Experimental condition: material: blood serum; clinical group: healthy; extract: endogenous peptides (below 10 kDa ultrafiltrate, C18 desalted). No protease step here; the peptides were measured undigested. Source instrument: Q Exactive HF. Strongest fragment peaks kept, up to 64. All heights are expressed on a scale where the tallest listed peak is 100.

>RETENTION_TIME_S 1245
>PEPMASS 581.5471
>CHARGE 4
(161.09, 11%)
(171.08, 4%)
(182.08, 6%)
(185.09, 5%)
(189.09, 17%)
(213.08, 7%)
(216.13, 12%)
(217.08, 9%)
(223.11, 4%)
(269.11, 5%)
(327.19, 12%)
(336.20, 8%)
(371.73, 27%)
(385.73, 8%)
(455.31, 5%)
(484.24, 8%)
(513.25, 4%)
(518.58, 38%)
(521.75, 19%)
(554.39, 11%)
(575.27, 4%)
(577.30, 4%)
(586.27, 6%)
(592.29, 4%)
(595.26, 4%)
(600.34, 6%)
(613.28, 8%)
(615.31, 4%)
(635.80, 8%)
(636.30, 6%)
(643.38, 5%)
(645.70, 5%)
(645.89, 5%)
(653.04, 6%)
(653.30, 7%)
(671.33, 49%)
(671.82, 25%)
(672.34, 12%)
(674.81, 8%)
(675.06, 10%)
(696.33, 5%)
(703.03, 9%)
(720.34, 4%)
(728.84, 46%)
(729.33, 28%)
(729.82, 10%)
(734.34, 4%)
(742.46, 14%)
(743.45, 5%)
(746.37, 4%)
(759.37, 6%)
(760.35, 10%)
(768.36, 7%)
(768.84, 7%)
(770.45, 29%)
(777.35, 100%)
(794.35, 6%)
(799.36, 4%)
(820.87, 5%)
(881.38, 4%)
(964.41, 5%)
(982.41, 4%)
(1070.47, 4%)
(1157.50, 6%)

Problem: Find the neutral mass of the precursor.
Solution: The m/z less the proton mass (1.00728), all multiplied by 4, is 2322.159 Da.

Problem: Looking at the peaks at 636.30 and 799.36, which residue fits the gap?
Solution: The separation is 163.06, consistent with tyrosine (Y) at residue mass 163.06.

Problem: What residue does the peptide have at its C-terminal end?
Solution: That is serine (S).

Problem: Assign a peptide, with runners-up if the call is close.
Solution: SEVRKAVPDAVESRYSRTEGS (99%)

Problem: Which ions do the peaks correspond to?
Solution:
- 777.35: y14^2
- 671.33: y12^2
- 728.84: y13^2
- 518.58: y14^3
- 770.45: b7
- 521.75: y9^2
- 189.09: a2
- 742.46: a7
- 327.19: b6-H2O^2
- 217.08: b2
- 703.03: y19^3
- 635.80: y11^2
- 385.73: b7^2
- 336.20: b6^2
- 768.36: y14-H2O^2
- 213.08: int(PD)
- 768.84: y14-NH3^2
- 586.27: y10^2
- 636.30: y6
- 600.34: b5
- 185.09: int(PD-CO)
- 455.31: int(VRKA)
- 577.30: precursor-NH3^4
- 575.27: y16^3
- 799.36: y7
Further peaks fit a co-eluting peptide: TSYNRGDSTFESKSY (3+), giving y1 182.08, y2 269.11, y5 613.28, y6 760.35, b7 794.35, b8 881.38